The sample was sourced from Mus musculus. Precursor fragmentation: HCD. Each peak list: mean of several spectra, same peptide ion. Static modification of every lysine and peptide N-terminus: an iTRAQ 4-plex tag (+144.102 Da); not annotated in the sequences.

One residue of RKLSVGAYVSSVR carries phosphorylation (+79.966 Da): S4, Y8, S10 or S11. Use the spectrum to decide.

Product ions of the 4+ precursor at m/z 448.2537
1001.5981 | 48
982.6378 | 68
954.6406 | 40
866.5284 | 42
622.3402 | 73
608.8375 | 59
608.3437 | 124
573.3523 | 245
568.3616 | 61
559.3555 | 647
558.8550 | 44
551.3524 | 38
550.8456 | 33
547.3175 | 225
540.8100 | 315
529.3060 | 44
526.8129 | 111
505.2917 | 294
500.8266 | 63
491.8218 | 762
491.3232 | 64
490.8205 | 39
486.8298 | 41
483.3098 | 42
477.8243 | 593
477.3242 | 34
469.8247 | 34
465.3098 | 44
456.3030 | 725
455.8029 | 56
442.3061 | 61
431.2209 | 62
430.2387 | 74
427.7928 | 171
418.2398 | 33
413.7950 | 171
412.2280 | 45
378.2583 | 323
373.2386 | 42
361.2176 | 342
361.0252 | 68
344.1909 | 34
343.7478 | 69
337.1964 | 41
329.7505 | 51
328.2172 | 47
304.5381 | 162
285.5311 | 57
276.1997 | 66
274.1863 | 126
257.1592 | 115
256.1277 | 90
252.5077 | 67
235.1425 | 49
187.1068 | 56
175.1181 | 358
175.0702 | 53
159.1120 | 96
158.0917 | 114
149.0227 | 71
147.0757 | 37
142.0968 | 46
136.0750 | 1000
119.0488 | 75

S4 accounts for b6+++ at 337.1964, b6++ at 505.2917 and b7++ at 540.8100, which Y8 cannot do. It is S4, and not S10, that fits b6++ at 505.2917, b7++ at 540.8100 and y5 at 547.3175. y3 at 361.2176, b6++ at 505.2917 and b7++ at 540.8100 can be explained by S4 but not by S11. The modified residue is S4: RKLS[Phospho]VGAYVSSVR.

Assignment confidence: high, 99%
Peaks accounted for: Imm-Y at 136.0750 | b7-H3PO4++ at 491.8218 | b6-H3PO4++ at 456.3030 | y1 at 175.1181 | y3 at 361.2176 | b4-H3PO4++ at 378.2583 | b7++ at 540.8100 | b6++ at 505.2917 | b8-H3PO4++ at 573.3523 | y5 at 547.3175 | b5-H3PO4++ at 427.7928 | y2 at 274.1863 | y2-NH3 at 257.1592 | y1-NH3 at 158.0917 | internal VS-CO at 159.1120 | y4-H2O at 430.2387 | b8++ at 622.3402 | b3++ at 343.7478 | b7-H3PO4 at 982.6378 | y4-NH3 at 431.2209 | internal VS at 187.1068 | internal SS at 175.0702 | y5-H2O at 529.3060 | b6+++ at 337.1964 | internal SS-CO at 147.0757 | y3-NH3 at 344.1909 | b4-H2O++ at 418.2398